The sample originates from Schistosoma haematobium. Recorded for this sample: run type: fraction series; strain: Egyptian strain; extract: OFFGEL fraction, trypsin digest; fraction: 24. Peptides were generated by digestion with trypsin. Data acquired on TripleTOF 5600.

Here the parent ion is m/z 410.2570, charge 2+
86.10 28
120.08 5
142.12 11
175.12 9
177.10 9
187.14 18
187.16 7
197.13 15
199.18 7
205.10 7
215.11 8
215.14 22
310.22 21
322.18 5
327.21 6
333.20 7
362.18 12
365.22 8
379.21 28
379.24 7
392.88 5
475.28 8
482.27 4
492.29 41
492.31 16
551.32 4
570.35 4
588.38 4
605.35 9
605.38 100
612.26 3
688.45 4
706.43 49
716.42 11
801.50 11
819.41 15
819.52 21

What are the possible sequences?
LTLIGFR
Probability correct: 99%

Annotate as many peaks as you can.
605.38 y5, 706.43 y6, 492.29 y4, 86.10 imm L/I, 379.21 y3, 215.14 b2, 310.22 b3-H2O, 187.14 a2, 197.13 b2-H2O, 362.18 y3-NH3, 177.10 int. GF-CO, 175.12 y1, 205.10 int. GF, 120.08 imm F, 322.18 y2

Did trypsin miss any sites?
Zero.

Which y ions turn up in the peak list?
y1, y2, y3, y4, y5 and y6.

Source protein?
Glutathione S-transferase omega-1 (MS3_04642, A0A095C3N0), residues 17 to 23.